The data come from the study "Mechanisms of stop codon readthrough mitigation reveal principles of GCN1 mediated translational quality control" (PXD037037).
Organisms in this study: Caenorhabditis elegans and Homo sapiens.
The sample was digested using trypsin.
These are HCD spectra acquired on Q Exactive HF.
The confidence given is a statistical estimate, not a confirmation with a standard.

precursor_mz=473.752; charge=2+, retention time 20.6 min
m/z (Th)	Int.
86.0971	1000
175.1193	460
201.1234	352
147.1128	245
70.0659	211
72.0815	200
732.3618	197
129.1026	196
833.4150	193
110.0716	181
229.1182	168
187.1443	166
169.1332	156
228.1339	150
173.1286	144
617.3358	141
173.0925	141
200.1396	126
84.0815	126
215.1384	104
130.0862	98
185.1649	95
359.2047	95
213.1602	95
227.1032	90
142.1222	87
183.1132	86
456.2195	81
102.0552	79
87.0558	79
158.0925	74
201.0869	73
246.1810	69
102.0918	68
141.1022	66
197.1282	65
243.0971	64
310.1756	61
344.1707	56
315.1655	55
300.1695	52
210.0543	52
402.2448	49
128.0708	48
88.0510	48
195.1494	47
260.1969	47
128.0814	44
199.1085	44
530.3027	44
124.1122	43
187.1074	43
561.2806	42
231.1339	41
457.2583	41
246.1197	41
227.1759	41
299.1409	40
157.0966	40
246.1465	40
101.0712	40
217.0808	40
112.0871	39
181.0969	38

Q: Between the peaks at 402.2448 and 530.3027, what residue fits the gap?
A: Gap of 128.0579 observed, consistent with residue mass 128.0586 for glutamine (Q).

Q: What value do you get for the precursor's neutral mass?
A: The expression (m/z − 1.00728) × 2 evaluates to 945.489 Da.

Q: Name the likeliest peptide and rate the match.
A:
  ITDSQAVGR (secure, 99%)

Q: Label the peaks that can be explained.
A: 175.1193 = y1 +R, 402.2448 = y4 +AVG, 530.3027 = y5 +Q, 617.3358 = y6 +S, 732.3618 = y7 +D, 833.4150 = y8 +T, 215.1384 = b2 +IT, 158.0925 = y1-NH3, 300.1695 = y6-H2O++, 197.1282 = b2-H2O, 187.1443 = a2, 228.1339 = internal AVG, 72.0815 = Imm-V, 86.0971 = Imm-L/I, 101.0712 = Imm-Q, 112.0871 = Imm-R-NH3